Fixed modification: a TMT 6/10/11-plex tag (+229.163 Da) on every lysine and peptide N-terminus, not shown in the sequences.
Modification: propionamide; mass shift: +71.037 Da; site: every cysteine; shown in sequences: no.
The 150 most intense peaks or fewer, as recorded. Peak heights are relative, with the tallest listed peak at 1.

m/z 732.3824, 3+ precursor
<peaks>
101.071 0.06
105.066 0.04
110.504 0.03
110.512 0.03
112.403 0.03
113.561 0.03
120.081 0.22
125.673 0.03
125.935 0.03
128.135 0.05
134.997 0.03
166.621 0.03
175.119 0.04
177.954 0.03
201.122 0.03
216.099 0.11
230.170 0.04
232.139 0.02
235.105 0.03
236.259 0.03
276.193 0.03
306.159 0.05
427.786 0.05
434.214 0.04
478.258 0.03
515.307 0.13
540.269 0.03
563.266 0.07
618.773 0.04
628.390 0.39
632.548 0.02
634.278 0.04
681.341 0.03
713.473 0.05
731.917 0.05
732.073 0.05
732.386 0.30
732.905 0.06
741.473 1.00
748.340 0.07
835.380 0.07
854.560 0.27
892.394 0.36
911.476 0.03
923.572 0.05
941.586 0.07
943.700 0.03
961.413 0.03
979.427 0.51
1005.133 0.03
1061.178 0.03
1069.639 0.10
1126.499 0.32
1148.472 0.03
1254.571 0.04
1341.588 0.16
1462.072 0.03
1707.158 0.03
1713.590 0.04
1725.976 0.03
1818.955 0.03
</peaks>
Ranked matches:
1. LGDLLISQFSGSNAEQMR 0.99
Formula: C91[13C]4H156N25[15N]O31S
Monoisotopic mass: 2194.1255 Da
Precursor error: -0.1 ppm
Intensity explained: 81%
Bond coverage: 14 of 17
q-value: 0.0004
Protein's organism: Mus musculus
Order not fixed by the main ion series: L1-D3, N13-A14
Fragment ions:
101.07 Q immonium
120.08 F immonium
128.14 reporter
175.12 y1
201.12 internal IS
216.10 internal SQ
230.17 cleaved tag
306.16 y2
434.21 y3
515.31 b3
563.27 y4
618.77 y11-H2O++
628.39 b4
713.47 a5
732.39 precursor+++
741.47 b5
748.34 y6
835.38 y7
854.56 b6
892.39 y8
923.57 b7-H2O
941.59 b7
961.41 y9-H2O
979.43 y9
1069.64 b8
1126.50 y10
1254.57 y11
1341.59 y12

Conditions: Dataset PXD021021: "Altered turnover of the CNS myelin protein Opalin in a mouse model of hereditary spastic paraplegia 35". Species sampled: Mus musculus. Experimental condition: material: brain myelin; mixed conditions: wild type and FA2H knockout at 6, 13 and 17 months. Proteolysis: trypsin. For these measurements the instrument was LTQ Orbitrap Velos. Charge deconvolution was applied to those fragments whose charge was readable.